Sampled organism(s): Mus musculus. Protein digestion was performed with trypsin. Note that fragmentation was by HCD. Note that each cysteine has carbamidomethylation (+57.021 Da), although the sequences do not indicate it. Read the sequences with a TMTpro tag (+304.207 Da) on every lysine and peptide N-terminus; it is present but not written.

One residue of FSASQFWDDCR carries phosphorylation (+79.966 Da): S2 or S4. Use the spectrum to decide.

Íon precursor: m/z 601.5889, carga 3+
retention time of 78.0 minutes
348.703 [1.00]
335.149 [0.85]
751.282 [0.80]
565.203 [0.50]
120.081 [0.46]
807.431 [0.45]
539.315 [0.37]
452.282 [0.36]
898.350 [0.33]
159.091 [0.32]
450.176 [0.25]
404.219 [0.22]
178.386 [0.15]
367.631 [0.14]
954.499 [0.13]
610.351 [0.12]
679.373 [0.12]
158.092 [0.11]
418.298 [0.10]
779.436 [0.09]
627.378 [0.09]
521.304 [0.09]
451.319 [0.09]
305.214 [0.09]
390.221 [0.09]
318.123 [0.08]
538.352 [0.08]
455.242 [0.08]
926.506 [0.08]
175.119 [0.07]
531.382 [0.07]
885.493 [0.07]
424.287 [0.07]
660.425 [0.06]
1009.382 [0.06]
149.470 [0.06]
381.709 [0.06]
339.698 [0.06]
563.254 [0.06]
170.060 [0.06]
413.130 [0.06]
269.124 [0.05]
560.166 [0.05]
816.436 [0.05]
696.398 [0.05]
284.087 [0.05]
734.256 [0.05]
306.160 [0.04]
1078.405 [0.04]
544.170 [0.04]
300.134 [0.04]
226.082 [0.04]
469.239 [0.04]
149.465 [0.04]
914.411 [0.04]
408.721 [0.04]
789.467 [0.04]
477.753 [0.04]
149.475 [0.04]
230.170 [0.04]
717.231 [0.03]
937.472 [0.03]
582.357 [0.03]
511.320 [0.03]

On the basis of b2 at 539.315 and b3 at 610.351, the site that fits is S4, not S2. It sits on S4: FSAS[Phospho]QFWDDCR.

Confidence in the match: 0.99
Identified fragments: 120.081 is immonium F, 158.092 is y1-NH3, 159.091 is immonium W, 175.119 is y1, 305.214 is tag ion, 318.123 is y2-NH3, 335.149 is y2, 367.631 is y5-NH3++, 424.287 is a1, 450.176 is y3, 452.282 is b1, 511.320 is a2, 521.304 is b2-H2O, 539.315 is b2, 565.203 is y4, 582.357 is a3, 610.351 is b3, 679.373 is b4-H3PO4, 734.256 is y5-NH3, 751.282 is y5, 807.431 is b5-H3PO4, 898.350 is y6, 954.499 is b6-H3PO4, 1009.382 is y7-NH3